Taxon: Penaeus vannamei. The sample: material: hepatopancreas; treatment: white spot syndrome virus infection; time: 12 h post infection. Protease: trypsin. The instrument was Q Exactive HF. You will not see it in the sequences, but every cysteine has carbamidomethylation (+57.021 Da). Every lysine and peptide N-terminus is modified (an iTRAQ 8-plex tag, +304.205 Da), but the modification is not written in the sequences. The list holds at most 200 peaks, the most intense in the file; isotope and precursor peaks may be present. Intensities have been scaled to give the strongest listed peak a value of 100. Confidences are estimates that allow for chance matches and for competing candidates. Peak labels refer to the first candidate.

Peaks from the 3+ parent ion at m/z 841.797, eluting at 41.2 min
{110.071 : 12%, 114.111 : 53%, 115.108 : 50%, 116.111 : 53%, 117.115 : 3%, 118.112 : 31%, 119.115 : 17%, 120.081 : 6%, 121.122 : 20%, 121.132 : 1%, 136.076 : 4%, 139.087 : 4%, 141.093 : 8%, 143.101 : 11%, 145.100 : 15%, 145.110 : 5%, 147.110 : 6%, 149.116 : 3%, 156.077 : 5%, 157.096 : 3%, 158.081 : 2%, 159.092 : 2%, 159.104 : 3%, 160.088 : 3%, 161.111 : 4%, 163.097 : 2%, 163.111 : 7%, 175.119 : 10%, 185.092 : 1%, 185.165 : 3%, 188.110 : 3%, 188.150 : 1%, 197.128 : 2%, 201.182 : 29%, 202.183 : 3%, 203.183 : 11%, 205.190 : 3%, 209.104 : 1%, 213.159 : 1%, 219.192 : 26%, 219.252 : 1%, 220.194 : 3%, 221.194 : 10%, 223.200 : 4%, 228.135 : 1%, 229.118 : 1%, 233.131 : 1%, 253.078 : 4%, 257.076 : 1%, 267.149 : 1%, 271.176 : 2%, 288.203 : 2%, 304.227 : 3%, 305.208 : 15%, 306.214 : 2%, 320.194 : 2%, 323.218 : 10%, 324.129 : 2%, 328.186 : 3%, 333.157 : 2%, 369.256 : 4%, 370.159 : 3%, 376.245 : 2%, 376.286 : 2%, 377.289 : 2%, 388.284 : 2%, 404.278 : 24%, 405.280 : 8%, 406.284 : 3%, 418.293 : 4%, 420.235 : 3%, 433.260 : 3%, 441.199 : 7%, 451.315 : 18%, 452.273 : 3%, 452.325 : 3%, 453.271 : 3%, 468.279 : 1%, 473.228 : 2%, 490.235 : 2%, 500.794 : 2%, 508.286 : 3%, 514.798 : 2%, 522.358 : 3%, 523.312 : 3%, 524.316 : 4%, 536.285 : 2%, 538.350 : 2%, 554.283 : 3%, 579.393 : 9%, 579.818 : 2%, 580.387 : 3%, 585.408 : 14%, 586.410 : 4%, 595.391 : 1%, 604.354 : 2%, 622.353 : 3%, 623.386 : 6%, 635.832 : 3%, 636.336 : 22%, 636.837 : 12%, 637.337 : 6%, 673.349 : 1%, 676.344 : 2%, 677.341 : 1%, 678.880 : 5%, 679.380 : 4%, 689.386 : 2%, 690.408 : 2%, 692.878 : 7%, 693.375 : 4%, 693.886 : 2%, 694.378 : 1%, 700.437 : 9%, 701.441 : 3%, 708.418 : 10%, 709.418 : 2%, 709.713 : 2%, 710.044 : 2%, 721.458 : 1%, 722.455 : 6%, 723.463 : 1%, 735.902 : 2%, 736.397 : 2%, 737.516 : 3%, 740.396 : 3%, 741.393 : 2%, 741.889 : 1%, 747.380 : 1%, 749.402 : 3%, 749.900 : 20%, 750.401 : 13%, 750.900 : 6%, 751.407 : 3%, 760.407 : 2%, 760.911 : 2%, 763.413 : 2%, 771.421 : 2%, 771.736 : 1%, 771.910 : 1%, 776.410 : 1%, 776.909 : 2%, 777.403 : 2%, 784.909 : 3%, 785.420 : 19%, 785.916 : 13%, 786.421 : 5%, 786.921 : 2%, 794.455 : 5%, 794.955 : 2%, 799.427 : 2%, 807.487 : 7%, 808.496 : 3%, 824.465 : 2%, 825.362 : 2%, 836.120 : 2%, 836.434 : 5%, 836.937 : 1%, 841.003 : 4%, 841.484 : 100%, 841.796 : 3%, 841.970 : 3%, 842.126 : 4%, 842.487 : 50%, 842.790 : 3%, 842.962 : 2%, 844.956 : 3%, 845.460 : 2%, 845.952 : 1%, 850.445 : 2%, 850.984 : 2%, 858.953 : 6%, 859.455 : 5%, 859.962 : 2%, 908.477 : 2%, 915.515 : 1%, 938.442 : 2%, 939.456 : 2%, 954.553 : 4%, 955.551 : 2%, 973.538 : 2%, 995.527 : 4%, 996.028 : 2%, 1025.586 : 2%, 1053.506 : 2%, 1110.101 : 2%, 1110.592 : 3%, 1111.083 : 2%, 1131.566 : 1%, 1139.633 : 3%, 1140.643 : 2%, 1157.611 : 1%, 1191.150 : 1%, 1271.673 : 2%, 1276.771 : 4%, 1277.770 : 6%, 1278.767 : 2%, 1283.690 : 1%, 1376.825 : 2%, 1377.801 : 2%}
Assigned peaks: 451.315 = y1; 522.358 = y2; 708.418 = y4; 807.487 = y5; 954.553 = y6; 1025.586 = y7; 1139.633 = y8; 737.516 = b1; 369.256 = b1^2; 514.798 = b3^2; 1271.673 = b5; 636.336 = b5^2; 692.878 = b6^2; 749.900 = b7^2; 785.420 = b8^2; 858.953 = b9^2; 908.477 = b10^2; 690.408 = y4-H2O; 776.410 = b8-H2O^2; 776.909 = b8-NH3^2; 850.445 = b9-NH3^2; 836.120 = prec-NH3^3; 841.796 = prec^3; 333.157 = int. NAF; 114.111 = reporter; 115.108 = reporter; 116.111 = reporter; 117.115 = reporter; 118.112 = reporter; 119.115 = reporter; 121.122 = reporter; 636.837 = b5^2+i; 637.337 = b5^2+2i; 693.375 = b6^2+i; 709.418 = y4+i; 750.401 = b7^2+i; 750.900 = b7^2+2i; 751.407 = b7^2+3i; 785.916 = b8^2+i; 786.421 = b8^2+2i; 786.921 = b8^2+3i; 808.496 = y5+i; 842.126 = prec^3+i; 859.455 = b9^2+i; 859.962 = b9^2+2i; 955.551 = y6+i; 1140.643 = y8+i
Peptide candidates:
#1 KCMENINAFVEGAK (confidence 0.99)
Mods: only the fixed ones
Molecular formula: C89[13C]21H183N28[15N]3O31S2
Monoisotopic mass: 2522.3753 Da
Explained intensity: 39%
Cleavages seen: 10 of 13
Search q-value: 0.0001
Organism: Penaeus vannamei
Neutral mass: 2522.369 Da
Peptide ends: one end was not made by the enzyme